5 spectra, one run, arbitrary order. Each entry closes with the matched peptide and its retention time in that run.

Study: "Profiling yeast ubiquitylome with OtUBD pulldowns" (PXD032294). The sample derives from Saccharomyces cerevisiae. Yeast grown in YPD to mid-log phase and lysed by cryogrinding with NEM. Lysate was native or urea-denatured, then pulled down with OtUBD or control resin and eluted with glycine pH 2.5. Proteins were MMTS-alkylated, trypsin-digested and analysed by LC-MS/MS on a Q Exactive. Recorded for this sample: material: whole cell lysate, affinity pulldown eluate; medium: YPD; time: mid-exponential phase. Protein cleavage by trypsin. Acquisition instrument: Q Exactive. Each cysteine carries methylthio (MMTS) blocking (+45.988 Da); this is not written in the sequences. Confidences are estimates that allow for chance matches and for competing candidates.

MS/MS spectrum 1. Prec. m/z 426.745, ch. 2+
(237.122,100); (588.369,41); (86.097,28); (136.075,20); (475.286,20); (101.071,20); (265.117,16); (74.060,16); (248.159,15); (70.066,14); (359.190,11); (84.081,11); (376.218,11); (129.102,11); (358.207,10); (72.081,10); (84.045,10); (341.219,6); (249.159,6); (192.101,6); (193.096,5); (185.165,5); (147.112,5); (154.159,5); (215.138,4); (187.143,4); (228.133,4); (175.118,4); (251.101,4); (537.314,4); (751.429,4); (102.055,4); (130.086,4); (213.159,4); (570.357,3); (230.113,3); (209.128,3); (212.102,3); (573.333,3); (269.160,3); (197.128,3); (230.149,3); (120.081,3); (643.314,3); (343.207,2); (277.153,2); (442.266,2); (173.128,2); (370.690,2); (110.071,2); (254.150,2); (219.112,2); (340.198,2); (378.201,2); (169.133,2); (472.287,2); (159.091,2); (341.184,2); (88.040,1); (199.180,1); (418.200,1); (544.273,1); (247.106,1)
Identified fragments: 147.112 = y1, 248.159 = y2, 376.218 = y3, 475.286 = y4, 588.369 = y5, 751.429 = y6, 265.117 = b2, 378.201 = b3, 129.102 = y1-H2O, 130.086 = y1-NH3, 230.149 = y2-H2O, 358.207 = y3-H2O, 359.190 = y3-NH3, 570.357 = y5-H2O, 247.106 = b2-H2O, 74.060 = a1, 237.122 = a2, 185.165 = internal-LV-CO, 212.102 = internal-QT-H2O, 213.159 = internal-LV, 228.133 = internal-VQ, 230.113 = internal-QT, 249.159 = internal-YL-CO, 277.153 = internal-YL, 341.219 = internal-LVQ, 442.266 = internal-LVQT, 72.081 = imm. V, 84.045 = imm. Q-NH3, 84.081 = imm. K-NH3, 86.097 = imm. L/I, 101.071 = imm. Q, 136.075 = imm. Y
Best match: TYLVQTK [very strong, 99%]
RT (min): 45.4

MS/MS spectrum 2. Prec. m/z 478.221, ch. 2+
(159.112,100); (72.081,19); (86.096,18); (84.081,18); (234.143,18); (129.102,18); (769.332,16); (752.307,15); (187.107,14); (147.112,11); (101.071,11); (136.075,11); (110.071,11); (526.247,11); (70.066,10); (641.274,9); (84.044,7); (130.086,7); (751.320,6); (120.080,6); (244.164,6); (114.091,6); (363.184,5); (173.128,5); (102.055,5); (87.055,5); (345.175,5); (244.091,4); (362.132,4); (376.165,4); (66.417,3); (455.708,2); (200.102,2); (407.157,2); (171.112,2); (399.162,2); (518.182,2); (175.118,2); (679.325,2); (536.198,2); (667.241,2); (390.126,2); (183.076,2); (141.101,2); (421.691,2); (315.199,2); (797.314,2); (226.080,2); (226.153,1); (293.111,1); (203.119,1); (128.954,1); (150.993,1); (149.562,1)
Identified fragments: 147.112 = y1, 234.143 = y2, 363.184 = y3, 526.247 = y4, 641.274 = y5, 769.332 = y6, 187.107 = b2, 129.102 = y1-H2O, 130.086 = y1-NH3, 345.175 = y3-H2O, 751.320 = y6-H2O, 752.307 = y6-NH3, 376.165 = y6-H2O 2+, 159.112 = a2, 244.091 = internal-QD, 293.111 = internal-YE, 407.157 = internal-QDY, 536.198 = internal-QDYE, 72.081 = imm. V, 84.044 = imm. E-H2O, 84.081 = imm. K-NH3, 101.071 = imm. Q, 102.055 = imm. E, 136.075 = imm. Y
Best match: SVQDYESK [very strong, 99%]
RT (min): 30.2

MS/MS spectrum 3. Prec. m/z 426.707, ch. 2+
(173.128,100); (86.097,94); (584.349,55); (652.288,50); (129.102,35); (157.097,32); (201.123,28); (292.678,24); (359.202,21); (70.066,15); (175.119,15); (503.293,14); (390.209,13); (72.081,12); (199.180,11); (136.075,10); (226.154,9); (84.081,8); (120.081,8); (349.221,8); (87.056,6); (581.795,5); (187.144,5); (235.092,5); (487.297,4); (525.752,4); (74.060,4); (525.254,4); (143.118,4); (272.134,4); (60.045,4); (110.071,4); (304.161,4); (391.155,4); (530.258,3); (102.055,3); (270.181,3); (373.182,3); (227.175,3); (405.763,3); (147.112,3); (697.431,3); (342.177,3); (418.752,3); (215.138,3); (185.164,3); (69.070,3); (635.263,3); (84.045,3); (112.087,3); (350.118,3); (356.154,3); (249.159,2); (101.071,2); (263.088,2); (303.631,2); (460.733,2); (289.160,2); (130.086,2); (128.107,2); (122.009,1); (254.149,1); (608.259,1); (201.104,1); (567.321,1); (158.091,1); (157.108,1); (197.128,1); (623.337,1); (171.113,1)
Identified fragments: 175.119 = y1, 289.160 = y2, 390.209 = y3, 503.293 = y4, 652.288 = y5, 201.123 = b2, 350.118 = b3, 157.108 = y1-H2O, 158.091 = y1-NH3, 272.134 = y2-NH3, 373.182 = y3-NH3, 635.263 = y5-NH3, 60.045 = a1, 173.128 = a2, 187.144 = internal-LT-CO, 197.128 = internal-LT-H2O, 215.138 = internal-LT, 235.092 = internal-LC-CO, 263.088 = internal-LC, 74.060 = imm. T, 86.097 = imm. L/I, 87.056 = imm. N, 112.087 = imm. R-NH3
Best match: SLCLTNR [very strong, 99%]
RT (min): 67.5

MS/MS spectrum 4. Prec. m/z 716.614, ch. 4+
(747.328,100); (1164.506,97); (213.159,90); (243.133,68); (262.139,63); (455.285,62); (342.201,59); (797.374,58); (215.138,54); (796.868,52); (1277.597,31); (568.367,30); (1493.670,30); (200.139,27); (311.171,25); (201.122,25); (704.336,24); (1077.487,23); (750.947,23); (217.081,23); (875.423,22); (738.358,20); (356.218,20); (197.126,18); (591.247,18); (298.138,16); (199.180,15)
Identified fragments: 262.139 = y2, 738.358 = y6, 875.423 = y7, 1077.487 = y9, 1164.506 = y10, 1277.597 = y11, 1493.670 = y13, 796.868 = y14 2+, 213.159 = b2, 342.201 = b3, 455.285 = b4, 568.367 = b5, 201.122 = internal-LS, 215.138 = internal-LE-CO, 217.081 = internal-SE, 243.133 = internal-LE, 356.218 = internal-LEL, 797.374 = y14 2+ M+1
Best match: VLELLSNFQNLVSEISSDHTFVEDK [very strong, 99%]
RT (min): 169.9

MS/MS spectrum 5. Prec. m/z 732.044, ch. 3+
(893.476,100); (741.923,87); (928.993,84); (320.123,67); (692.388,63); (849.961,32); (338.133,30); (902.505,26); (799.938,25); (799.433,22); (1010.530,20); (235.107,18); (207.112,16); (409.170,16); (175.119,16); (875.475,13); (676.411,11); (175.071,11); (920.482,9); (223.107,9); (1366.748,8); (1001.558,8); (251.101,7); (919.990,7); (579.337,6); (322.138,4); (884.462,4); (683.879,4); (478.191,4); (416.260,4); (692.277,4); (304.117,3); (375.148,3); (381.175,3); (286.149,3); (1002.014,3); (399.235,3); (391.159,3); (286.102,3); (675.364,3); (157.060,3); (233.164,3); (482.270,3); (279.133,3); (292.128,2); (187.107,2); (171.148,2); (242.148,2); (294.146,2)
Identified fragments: 175.119 = y1, 416.260 = y3, 676.411 = y5, 902.505 = y7, 579.337 = y9 2+, 692.388 = y11 2+, 741.923 = y12 2+, 799.433 = y13 2+, 849.961 = y14 2+, 893.476 = y15 2+, 928.993 = y16 2+, 1010.530 = y17 2+, 175.071 = b2, 338.133 = b3, 409.170 = b4, 286.149 = y2-NH3, 399.235 = y3-NH3, 1366.748 = y11-NH3, 683.879 = y11-NH3 2+, 884.462 = y15-H2O 2+, 919.990 = y16-H2O 2+, 920.482 = y16-NH3 2+, 1002.014 = y17-NH3 2+, 157.060 = b2-H2O, 320.123 = b3-H2O, 391.159 = b4-H2O, 478.191 = b5-H2O, 381.175 = a4, 207.112 = internal-YA-CO, 223.107 = internal-SY-CO, 235.107 = internal-YA, 242.148 = internal-LQ, 251.101 = internal-SY, 322.138 = internal-SYA, 375.148 = internal-ASTD, 482.270 = internal-VPER, 799.938 = y13 2+ M+1
Best match: SSYASTDVPERVPEFILQR [very strong, 99%]
RT (min): 124.4